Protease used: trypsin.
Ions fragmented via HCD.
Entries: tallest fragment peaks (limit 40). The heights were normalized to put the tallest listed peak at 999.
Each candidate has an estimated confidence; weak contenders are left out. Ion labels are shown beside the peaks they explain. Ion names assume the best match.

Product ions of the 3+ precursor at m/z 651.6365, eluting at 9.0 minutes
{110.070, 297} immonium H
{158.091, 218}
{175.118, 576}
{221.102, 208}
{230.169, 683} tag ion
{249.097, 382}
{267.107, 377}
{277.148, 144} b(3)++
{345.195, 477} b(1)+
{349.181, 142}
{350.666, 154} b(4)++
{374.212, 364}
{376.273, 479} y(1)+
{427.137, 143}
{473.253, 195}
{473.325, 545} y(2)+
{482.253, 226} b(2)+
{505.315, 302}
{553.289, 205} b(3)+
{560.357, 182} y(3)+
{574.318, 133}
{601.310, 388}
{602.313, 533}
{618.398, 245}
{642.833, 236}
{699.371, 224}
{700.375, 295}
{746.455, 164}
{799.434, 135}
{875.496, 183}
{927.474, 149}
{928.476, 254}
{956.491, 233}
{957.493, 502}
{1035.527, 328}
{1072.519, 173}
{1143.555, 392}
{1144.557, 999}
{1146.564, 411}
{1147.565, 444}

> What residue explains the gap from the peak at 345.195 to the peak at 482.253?
The separation is 137.058, consistent with histidine (H) at residue mass 137.059.

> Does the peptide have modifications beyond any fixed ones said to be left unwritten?
Yes; a TMT 6/10/11-plex tag on the N-terminus, oxidation on M4, carbamidomethylation on C9 and a TMT 6/10/11-plex tag on K13.

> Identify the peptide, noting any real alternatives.
1. (tmt)-DHAM(ox)TTDDC(cam)TSPK(tmt) (confidence 0.99)